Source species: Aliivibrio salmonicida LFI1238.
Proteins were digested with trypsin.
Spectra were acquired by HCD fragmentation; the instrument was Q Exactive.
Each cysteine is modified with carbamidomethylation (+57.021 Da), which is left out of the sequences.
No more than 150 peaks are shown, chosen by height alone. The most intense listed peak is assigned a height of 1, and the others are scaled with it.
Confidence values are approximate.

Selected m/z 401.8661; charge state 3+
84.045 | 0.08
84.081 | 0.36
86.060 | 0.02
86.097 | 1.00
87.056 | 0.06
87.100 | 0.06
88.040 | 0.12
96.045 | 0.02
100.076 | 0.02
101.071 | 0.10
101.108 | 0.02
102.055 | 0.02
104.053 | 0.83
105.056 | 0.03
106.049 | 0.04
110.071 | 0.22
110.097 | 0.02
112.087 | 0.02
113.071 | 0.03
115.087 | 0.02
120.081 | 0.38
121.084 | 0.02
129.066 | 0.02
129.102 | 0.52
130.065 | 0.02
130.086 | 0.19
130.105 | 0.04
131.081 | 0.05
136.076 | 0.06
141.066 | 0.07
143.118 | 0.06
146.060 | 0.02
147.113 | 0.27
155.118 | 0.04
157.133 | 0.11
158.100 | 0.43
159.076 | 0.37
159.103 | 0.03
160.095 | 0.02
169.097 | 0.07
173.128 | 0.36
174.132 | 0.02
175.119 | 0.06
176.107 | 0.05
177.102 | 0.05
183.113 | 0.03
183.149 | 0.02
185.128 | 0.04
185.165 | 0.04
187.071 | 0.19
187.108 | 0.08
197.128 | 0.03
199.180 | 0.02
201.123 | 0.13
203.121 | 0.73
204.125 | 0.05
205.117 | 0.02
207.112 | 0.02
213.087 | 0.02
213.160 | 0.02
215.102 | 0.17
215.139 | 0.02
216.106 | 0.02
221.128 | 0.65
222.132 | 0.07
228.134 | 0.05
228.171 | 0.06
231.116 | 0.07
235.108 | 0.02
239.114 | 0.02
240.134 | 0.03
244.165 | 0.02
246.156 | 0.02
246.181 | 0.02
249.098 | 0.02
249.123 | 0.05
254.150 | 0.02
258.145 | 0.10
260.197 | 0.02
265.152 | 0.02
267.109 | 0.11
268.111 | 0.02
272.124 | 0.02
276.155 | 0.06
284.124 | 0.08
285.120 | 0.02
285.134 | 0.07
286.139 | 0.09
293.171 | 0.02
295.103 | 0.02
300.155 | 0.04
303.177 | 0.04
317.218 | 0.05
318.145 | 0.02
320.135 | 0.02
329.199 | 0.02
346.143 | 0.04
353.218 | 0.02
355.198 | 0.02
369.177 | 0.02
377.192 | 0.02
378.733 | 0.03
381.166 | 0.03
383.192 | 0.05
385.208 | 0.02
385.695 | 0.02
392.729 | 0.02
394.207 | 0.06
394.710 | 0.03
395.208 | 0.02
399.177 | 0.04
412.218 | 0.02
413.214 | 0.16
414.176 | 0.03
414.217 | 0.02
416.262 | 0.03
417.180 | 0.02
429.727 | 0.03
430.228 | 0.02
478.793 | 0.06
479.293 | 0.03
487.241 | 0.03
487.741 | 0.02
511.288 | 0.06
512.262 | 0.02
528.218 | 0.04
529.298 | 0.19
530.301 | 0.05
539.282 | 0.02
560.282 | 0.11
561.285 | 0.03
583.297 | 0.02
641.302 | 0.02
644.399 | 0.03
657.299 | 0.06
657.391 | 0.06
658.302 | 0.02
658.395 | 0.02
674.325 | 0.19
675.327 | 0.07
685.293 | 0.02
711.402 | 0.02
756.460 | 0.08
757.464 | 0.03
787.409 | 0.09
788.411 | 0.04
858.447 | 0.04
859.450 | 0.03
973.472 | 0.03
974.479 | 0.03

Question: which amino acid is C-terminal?
Lysine, K.

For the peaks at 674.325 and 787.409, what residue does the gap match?
The gap equals 113.084 and corresponds to leucine or isoleucine (L/I), which has a residue mass of 113.084.

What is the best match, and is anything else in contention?
MVDALNFHEK
ID confidence: near certain
Runners-up: n/a

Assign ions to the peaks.
- immonium L/I, 86.097
- immonium M, 104.053
- a2, 203.121
- y1-18, 129.102
- immonium F, 120.081
- DA-28 internal, 159.076
- immonium K-17, 84.081
- y1, 147.113
- immonium H, 110.071
- DA internal, 187.071
- y1-17, 130.086
- y5, 674.325
- VD internal, 215.102
- y3, 413.214
- immonium D, 88.040
- HE internal, 267.109
- y4, 560.282
- AL-28 internal, 157.133
- y2-18, 258.145
- VDA internal, 286.139
- y6, 787.409
- VD-28 internal, 187.108
- immonium E-18, 84.045
- y5 isotope, 675.327
- b2, 231.116
- FH internal, 285.134
- immonium L/I isotope, 87.100
- y5-17, 657.299
- immonium N, 87.056
- y2, 276.155
- y6^2, 394.207
- LN internal, 228.134
- a2 isotope, 204.125
- y7, 858.447
- DAL internal, 300.155
- NFH internal, 399.177
- y6 isotope, 788.411
- AL internal, 185.128
- NFHE internal, 528.218
- b3, 346.143
- y1-18 isotope, 130.105
- y7^2, 429.727
- immonium M isotope, 105.056
- FHE internal, 414.176
- y8^2, 487.241
- y4 isotope, 561.285
- y6^2 isotope, 394.710
- y8, 973.472
- y7 isotope, 859.450
- y8 isotope, 974.479
- y6^2 2nd isotope, 395.208
- immonium F isotope, 121.084
- immonium K, 101.108
- y3 isotope, 414.217
- HE internal isotope, 268.111
- immonium E, 102.055
- a3, 318.145
- y3^2, 207.112
- y5-17 isotope, 658.302
- HE-18 internal, 249.098
- HE-28 internal, 239.114
- y8^2 isotope, 487.741
- LNFH internal, 512.262
- y7^2 isotope, 430.228
- y6-17^2, 385.695
- b4, 417.180
- VD internal isotope, 216.106
Probably co-isolated: TFSIVKPDAVK [z=3] - y2 246.181, b2 249.123, y3 317.218, y5 529.298, y6 657.391, y7 756.460